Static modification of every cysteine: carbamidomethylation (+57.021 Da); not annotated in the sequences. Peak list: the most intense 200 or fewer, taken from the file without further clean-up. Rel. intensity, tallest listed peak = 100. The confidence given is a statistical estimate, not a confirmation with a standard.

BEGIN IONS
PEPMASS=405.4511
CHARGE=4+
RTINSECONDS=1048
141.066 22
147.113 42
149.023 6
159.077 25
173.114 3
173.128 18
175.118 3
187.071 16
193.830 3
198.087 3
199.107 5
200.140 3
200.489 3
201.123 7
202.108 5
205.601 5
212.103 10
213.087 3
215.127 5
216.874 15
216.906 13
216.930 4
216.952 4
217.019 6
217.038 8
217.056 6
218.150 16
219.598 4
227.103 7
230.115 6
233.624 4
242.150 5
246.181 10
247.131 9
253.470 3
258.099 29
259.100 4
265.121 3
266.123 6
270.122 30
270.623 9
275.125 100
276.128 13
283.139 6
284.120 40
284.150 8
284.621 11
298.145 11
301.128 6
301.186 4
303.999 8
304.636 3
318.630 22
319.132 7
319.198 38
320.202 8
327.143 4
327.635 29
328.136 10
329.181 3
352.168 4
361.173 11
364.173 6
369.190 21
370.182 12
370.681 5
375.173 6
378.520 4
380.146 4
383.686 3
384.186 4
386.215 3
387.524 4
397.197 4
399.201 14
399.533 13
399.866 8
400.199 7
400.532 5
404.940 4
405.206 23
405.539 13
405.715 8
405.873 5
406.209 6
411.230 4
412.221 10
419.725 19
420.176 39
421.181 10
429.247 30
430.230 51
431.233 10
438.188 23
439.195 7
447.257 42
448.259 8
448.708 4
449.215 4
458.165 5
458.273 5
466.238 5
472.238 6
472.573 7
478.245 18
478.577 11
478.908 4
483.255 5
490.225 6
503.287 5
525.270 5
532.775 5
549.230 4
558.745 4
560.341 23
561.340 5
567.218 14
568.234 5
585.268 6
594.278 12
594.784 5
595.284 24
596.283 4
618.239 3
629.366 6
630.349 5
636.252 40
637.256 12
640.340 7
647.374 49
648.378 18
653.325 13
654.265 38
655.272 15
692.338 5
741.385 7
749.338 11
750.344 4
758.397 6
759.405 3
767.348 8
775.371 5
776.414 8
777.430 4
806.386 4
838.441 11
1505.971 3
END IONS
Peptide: GEPRDPEPTHQEVK [confident, 99%]
Molecular formula: C68H107N21O25
Theoretical neutral mass: 1617.7747 Da
Error: +0.4 ppm
Intensity explained: 14%
Backbone bonds with an ion: 9 of 13
Protein match: WASH complex subunit 2A (WASHC2A, F1MTG3)
Measured neutral mass: 1617.775 Da
Stretches of unproven order: G1-E2, R4-D5, P6-E7, Q11-E12
Interpreted peaks:
- 147.113: y1
- 246.181: y2
- 503.287: y4
- 640.340: y5
- 741.385: y6
- 838.441: y7
- 419.725: y7++
- 532.775: y9++
- 478.245: y12+++
- 187.071: b2
- 284.120: b3
- 490.225: b9++
- 212.103: b4-NH3++
- 159.077: a2
- 478.577: y12+++ isotope
- 478.908: y12+++ 2nd isotope

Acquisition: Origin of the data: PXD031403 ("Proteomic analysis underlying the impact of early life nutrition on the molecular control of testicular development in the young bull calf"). Sample species: Bos taurus. Recorded for this sample: material: testes parenchyma. Cleavage enzyme: trypsin. The spectra come from Q Exactive, and fragmentation was by HCD.